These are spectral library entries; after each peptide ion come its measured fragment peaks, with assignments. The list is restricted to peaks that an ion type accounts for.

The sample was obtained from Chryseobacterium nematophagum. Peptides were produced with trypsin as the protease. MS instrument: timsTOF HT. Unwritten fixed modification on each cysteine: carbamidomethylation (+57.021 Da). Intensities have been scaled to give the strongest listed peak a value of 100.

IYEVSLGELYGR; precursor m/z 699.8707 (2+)
BEGIN PEAKS
249.160	9.0 "a2"
277.152	4.2 "b2"
293.113	9.0 "int. YE"
378.200	1.5 "a3"
392.180	4.2 "int. YEV"
395.202	4.8 "y3"
406.197	35.4 "b3"
479.213	2.9 "int. YEVS"
505.266	5.3 "b4"
508.290	8.7 "y4"
574.290	7.2 "b5-H2O"
592.302	3.6 "b5"
619.325	1.6 "y5-H2O"
637.333	14.7 "y5"
676.342	2.4 "y6-H2O"
677.326	3.0 "y6-NH3"
687.371	2.3 "b6-H2O"
694.354	79.3 "y6"
807.437	35.5 "y7"
876.454	7.6 "y8-H2O"
894.470	100.0 "y8"
975.530	1.6 "y9-H2O"
993.538	54.1 "y9"
1104.574	4.5 "y10-H2O"
1122.581	57.9 "y10"
1267.628	2.1 "y11-H2O"
1285.645	15.8 "y11"
END PEAKS
Assignment confidence: firm